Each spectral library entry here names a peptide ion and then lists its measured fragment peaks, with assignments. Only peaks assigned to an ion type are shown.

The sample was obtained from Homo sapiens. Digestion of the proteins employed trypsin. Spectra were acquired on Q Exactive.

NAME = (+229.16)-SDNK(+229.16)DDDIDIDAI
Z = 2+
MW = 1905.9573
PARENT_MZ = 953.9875
# m/z|Abundance|Ion
624.8069|100|b(7)²⁺
738.8617|93|b(9)²⁺
230.1696|64|whole tag
567.2938|38|b(6)²⁺
432.2276|33|b(2)
852.9175|28|b(11)²⁺
201.1227|12|DI-CO internal
317.2017|10|b(1)
729.8580|9|b(9)-H2O²⁺
132.1011|8|y(1)
681.3512|8|b(8)²⁺
159.0755|8|DA-CO internal
229.1177|7|DI internal
546.2705|6|b(3)
289.2065|5|a(1)
1248.6008|5|b(7)
187.0705|4|DA internal
615.8052|4|b(7)-H2O²⁺
1476.7130|4|b(9)
344.1451|4|DDI internal
1018.5487|3|b(5)
558.2820|3|b(6)-H2O²⁺
Posterior probability: 99%

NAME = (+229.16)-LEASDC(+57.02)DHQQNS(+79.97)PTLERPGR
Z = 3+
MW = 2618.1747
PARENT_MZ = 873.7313
# m/z|Abundance|Ion
110.0712|100|Imm-H
230.1700|69|whole tag
1020.4485|68|b(7)
329.1928|46|y(3)
745.3923|42|b(5)
472.2962|33|b(2)
175.1189|27|y(1)
343.2540|21|b(1)
543.3336|18|b(3)
112.0869|16|Imm-R-NH3
315.2589|15|a(1)
579.7597|12|b(8)²⁺ iso1
463.2643|12|y(8)²⁺
579.2601|12|b(8)²⁺
312.1655|12|y(3)-NH3
266.1243|11|HQ internal
643.2891|9|b(9)²⁺
630.3657|9|b(4)
485.2939|8|y(4)
157.1080|8|y(1)-H2O
444.3018|7|a(2)
1157.5100|7|b(8)
468.2674|7|y(4)-NH3
925.5209|7|y(8)
751.3876|7|y(13)-H3PO4²⁺
905.4265|6|b(6)
908.4985|6|y(8)-NH3
133.0426|6|Imm-C(cam)
155.0811|6|PG internal
158.0920|5|y(1)-NH3
515.3392|5|a(3)
413.1239|5|C(+57.02)DH internal
199.1074|5|PT internal
710.3940|4|y(6)-NH3
1003.4376|4|b(15)²⁺
181.0965|3|PT-H2O internal
Posterior probability: 99%

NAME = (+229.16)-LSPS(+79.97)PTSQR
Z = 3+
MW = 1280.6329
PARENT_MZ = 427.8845
# m/z|Abundance|Ion
430.2852|100|b(2)
343.2534|67|b(1)
491.2560|50|y(4)
230.1697|48|whole tag
390.2084|33|y(3)
175.1186|32|y(1)
315.2586|29|a(1)
402.2904|24|a(2)
412.2749|10|b(2)-H2O
286.1503|9|y(2)-NH3
158.0920|8|y(1)-NH3
596.3594|7|b(4)-H3PO4
588.3083|7|y(5)
216.0976|6|SQ internal
473.2461|6|y(4)-H2O
303.1769|5|y(2)
373.1819|5|y(3)-NH3
527.3383|4|b(3)
112.0867|3|Imm-R-NH3
657.3307|3|y(6)-H3PO4
474.2305|2|y(4)-NH3
570.2986|2|y(5)-H2O
198.0867|2|SQ-H2O internal
294.6575|2|y(5)²⁺
754.3823|2|y(7)-H3PO4
157.1078|1|y(1)-H2O
Posterior probability: 99%